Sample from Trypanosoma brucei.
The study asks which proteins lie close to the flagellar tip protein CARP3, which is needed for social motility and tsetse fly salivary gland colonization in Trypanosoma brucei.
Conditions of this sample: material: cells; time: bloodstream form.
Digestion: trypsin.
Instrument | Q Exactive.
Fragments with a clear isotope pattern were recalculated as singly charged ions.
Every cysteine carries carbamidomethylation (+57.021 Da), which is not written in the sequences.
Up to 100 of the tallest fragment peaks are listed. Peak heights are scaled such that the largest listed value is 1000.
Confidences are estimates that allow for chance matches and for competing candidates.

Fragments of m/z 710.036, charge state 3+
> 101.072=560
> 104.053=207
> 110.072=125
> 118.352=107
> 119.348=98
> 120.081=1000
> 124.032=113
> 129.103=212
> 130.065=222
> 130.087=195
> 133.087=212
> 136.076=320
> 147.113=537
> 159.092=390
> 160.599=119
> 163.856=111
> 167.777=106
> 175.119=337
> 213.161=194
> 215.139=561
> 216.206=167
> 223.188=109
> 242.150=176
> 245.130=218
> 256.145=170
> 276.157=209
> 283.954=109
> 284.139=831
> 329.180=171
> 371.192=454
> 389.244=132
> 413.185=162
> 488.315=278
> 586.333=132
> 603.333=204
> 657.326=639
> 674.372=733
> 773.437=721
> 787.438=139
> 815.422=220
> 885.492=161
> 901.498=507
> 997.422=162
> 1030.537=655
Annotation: 147.113 (y1), 276.157 (y2), 389.244 (y3), 488.315 (y4), 603.333 (y5), 674.372 (y6), 773.437 (y7), 901.498 (y8), 1030.537 (y9), 371.192 (b3), 815.422 (b7), 129.103 (y1-H2O), 130.087 (y1-NH3), 329.180 (y6-NH3++), 215.139 (a2), 787.438 (a7), 213.161 (int. VL), 242.150 (int. QL), 245.130 (int. PF), 256.145 (int. PW-CO), 284.139 (int. PW), 101.072 (immonium Q), 120.081 (immonium F), 159.092 (immonium W)
Putative peptide: LEQLSPFPWEQVADVLEK
Estimated probability: 99%
Runners-up: nothing close
PTMs: none
Formula: C99H150N22O30
Cleavages seen: 11 of 17
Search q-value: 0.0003
Source protein: 2-oxoglutarate dehydrogenase subunit, putative (Tb11.47.0004, Q387A7)
Protein's organism: Trypanosoma brucei
Neutral mass: 2127.086 Da
Stretches of unproven order: L1-Q3, L4-F7, P8-W9